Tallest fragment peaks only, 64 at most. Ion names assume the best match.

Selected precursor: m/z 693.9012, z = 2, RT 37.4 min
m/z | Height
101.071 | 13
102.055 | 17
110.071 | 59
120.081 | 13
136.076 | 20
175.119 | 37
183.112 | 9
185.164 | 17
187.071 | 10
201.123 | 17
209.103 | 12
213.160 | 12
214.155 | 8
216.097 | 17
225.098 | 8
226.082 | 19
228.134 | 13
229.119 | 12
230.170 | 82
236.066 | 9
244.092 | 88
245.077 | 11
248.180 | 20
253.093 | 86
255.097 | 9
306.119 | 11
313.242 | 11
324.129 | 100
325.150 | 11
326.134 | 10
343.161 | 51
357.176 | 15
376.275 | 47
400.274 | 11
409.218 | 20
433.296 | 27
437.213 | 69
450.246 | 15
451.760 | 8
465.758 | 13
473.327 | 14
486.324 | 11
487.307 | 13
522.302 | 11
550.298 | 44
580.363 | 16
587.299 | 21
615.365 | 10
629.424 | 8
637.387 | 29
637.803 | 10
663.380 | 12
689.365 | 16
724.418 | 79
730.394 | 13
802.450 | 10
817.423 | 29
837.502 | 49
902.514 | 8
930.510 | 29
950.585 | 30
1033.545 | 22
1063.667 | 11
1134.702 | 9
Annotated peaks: 376.275 is y1+, 433.296 is y2+, 580.363 is y3+, 637.387 is y4+, 724.418 is y5+, 837.502 is y6+, 950.585 is y7+, 1063.667 is y8+, 1134.702 is y9+, 253.093 is b2+, 324.129 is b3+, 437.213 is b4+, 550.298 is b5+, 663.380 is b6+, 306.119 is b3-H2O+, 225.098 is a2+, 409.218 is a4+, 522.302 is a5+, 183.112 is internal IS-H2O, 201.123 is internal IS, 209.103 is internal HA, 110.071 is H immonium, 120.081 is F immonium, 230.170 is tag ion
ID: DHALLISGFGK(tmt), confident
Modified residues: a TMT 6/10/11-plex tag on K11; Bond coverage: 9 of 10; Protein match: Integration host factor subunit alpha (DQK91_03770, A0A6P1ZKF7); Position in protein: 44-54; Organism: Oceanidesulfovibrio marinus; Measured neutral mass: 1385.788 Da; Order not fixed by the main ion series: D1-H2

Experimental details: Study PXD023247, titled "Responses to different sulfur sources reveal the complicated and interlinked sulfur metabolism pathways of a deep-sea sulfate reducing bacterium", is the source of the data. Source species: Oceanidesulfovibrio marinus. Conditions of this sample: run type: fraction series; strain: CS1; material: cells. The protease here was trypsin. Data were collected with HCD fragmentation on Q Exactive Plus.